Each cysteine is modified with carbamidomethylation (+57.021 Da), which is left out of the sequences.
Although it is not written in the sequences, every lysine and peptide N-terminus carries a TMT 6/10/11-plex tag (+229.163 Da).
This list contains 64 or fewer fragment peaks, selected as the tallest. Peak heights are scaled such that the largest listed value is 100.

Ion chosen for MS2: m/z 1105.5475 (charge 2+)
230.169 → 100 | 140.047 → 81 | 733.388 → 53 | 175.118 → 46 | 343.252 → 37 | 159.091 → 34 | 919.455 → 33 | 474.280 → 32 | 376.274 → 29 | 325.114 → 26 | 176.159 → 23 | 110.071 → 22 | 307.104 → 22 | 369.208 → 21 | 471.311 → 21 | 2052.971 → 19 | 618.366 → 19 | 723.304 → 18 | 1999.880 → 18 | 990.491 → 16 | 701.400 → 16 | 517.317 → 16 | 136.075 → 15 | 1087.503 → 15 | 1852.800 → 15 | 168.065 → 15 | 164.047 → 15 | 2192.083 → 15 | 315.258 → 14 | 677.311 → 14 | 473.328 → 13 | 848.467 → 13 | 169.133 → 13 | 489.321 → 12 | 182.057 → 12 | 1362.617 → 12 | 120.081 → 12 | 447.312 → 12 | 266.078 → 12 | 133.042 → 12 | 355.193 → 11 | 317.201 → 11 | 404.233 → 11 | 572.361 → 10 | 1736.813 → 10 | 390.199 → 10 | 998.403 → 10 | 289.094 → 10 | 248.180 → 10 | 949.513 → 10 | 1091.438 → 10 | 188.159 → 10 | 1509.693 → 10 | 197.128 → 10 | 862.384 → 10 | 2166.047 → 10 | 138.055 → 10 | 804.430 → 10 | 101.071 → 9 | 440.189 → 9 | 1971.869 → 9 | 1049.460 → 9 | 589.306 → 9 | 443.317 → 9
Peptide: LQTEFTATQNEEDLWR
Reliability: 0.99
PTMs: only the fixed ones | Cleavages seen: 9 of 15 | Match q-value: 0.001 | Protein: Uncharacterized protein (NEMVEDRAFT_v1g224838, A7TBE5) | Species: Nematostella vectensis | Measured neutral mass: 2209.080 Da | Residues the ladder does not order: A7-E12, L14-W15
What each peak is:
101.071  immonium Q
120.081  immonium F
159.091  immonium W
175.118  y1
230.169  whole tag
315.258  a1
343.252  b1
443.317  a2
471.311  b2
474.280  y3
572.361  b3
589.306  y4
701.400  b4
848.467  b5
949.513  b6
1362.617  y11
1509.693  y12
1736.813  b13

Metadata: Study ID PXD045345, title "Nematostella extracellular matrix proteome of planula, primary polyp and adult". Organism(s): Nematostella vectensis. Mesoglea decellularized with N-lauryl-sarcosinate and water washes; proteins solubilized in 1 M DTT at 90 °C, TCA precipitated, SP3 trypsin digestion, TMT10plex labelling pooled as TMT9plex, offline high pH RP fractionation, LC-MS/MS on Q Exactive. Conditions of this sample: material: decellularized mesoglea (extracellular matrix). Digested with trypsin. The instrument was Q Exactive.